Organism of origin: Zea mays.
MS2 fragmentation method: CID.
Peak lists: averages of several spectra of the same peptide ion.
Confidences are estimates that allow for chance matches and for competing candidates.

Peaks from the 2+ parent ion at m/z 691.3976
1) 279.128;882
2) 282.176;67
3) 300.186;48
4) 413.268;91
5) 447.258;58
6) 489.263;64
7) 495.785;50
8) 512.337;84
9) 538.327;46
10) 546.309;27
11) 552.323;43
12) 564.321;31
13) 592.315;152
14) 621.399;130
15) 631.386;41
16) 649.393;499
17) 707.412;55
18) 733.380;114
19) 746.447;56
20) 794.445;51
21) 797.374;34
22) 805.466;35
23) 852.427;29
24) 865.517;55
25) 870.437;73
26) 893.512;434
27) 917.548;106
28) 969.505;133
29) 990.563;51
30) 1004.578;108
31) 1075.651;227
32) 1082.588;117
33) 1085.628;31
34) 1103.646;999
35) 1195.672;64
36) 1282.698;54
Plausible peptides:
- VSLIVHPFPLPY (99%)
Calculated monoisotopic mass: 1380.7806 Da
Matched intensity: 87%
Peak identities: 279.13 -> y2, 282.18 -> b3-H2O, 300.19 -> b3, 413.27 -> b4, 447.26 -> b8 2+, 489.26 -> y4, 495.79 -> b9 2+, 512.34 -> b5, 552.32 -> b10 2+, 621.40 -> a6, 631.39 -> b6-H2O, 649.39 -> b6, 733.38 -> y6, 746.45 -> b7, 865.52 -> a8, 870.44 -> y7, 893.51 -> b8, 969.51 -> y8, 990.56 -> b9, 1075.65 -> a10, 1082.59 -> y9, 1085.63 -> b10-H2O, 1103.65 -> b10, 1195.67 -> y10, 1282.70 -> y11